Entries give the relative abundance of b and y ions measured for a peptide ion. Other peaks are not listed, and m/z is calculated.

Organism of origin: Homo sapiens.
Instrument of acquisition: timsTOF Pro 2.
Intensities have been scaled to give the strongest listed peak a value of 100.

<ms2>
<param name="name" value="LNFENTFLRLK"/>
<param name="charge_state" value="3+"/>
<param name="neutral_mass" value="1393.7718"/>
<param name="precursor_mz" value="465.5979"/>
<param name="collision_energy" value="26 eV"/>
<mz>1020.5837 891.5411 676.4504 641.3511 584.3297 529.3820 446.2742 416.2980 389.2527</mz>
<rel_int>74 53 60 78 100 74 65 59 51</rel_int>
<annotation>"y8" "y7" "y5" "y10^2" "y9^2" "y4" "y7^2" "y3" "y6^2"</annotation>
</ms2>

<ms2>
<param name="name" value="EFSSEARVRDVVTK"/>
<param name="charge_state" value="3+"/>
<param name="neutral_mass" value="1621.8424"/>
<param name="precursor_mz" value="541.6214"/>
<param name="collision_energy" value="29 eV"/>
<mz>747.4072 738.8757 688.3519 673.8730 651.2620 638.8177 630.3569 589.2834 586.8409 561.3243 522.3196 446.2973 248.1605</mz>
<rel_int>23 17 27 100 10 20 27 15 24 20 17 13 31</rel_int>
<annotation>"y13^2" "b13^2" "b12^2" "y12^2" "b6" "b11^2" "y11^2" "b10^2" "y10^2" "y5" "y9^2" "y4" "y2"</annotation>
</ms2>

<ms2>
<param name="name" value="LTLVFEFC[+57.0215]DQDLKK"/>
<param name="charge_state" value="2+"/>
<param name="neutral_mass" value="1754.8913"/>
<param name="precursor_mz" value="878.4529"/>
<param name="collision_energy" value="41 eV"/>
<mz>1368.6140 1329.6144 1182.5459 1053.5034 1010.5016 906.4349 746.4043 703.4025 631.3774 574.3599 427.2915 328.2231</mz>
<rel_int>33 27 41 21 23 23 23 37 32 51 39 100</rel_int>
<annotation>"b11" "y10" "y9" "y8" "b8" "y7" "y6" "b6" "y5" "b5" "b4" "b3"</annotation>
</ms2>

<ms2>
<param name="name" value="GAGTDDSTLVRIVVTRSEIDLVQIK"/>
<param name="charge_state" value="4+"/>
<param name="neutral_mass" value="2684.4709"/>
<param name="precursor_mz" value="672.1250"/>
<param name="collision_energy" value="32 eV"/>
<mz>1200.1788 1149.6187 929.4869 700.9090 643.3409 402.1619 388.2554 287.1350</mz>
<rel_int>68 100 75 85 99 39 76 90</rel_int>
<annotation>"y21^2" "b22^2" "b18^2" "y12^2" "b13^2" "b5" "y3" "b4"</annotation>
</ms2>

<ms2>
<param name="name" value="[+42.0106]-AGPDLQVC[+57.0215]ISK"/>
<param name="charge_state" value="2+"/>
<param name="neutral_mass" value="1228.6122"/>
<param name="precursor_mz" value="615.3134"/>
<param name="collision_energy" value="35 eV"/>
<mz>1083.5139 1059.5503 996.4819 962.4976 883.3978 347.2289 268.1292 234.1448</mz>
<rel_int>9 74 61 71 100 96 86 17</rel_int>
<annotation>"b10" "y9" "b9" "y8" "b8" "y3" "b3" "y2"</annotation>
</ms2>